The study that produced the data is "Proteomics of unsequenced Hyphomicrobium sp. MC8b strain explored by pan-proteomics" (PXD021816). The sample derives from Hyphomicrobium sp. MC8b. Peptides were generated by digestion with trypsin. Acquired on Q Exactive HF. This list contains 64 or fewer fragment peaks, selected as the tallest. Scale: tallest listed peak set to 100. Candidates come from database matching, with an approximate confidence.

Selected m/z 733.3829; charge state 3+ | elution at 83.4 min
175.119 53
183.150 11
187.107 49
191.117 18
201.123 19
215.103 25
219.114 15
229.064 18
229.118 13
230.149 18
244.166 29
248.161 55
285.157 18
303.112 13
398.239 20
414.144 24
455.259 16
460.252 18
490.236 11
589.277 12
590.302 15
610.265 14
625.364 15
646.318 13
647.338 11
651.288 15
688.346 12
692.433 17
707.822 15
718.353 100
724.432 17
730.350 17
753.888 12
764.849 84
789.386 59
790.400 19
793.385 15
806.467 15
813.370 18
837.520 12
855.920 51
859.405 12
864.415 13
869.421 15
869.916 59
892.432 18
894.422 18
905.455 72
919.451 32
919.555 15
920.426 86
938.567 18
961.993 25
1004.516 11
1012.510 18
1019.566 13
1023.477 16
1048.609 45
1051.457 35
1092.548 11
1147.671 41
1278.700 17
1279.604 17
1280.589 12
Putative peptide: AFRDLDAMMVEINPLVITK plus a sodium ion in place of a proton (+21.982 Da), site not determined
Probability correct: 0.90
Not ruled out: none found
Matched peaks: 248.161 y2+ | 1048.609 y9+ | 1147.671 y10+ | 1278.700 y11+ | 219.114 b2+ | 490.236 b4+ | 718.353 b6+ | 789.386 b7+ | 920.426 b8+ | 1051.457 b9+ | 651.288 b11++ | 707.822 b12++ | 764.849 b13++ | 813.370 b14++ | 869.916 b15++ | 919.451 b16++ | 230.149 y2-H2O+ | 191.117 a2+ | 892.432 a8+ | 1023.477 a9+ | 201.123 int(DL-CO) | 229.118 int(DL)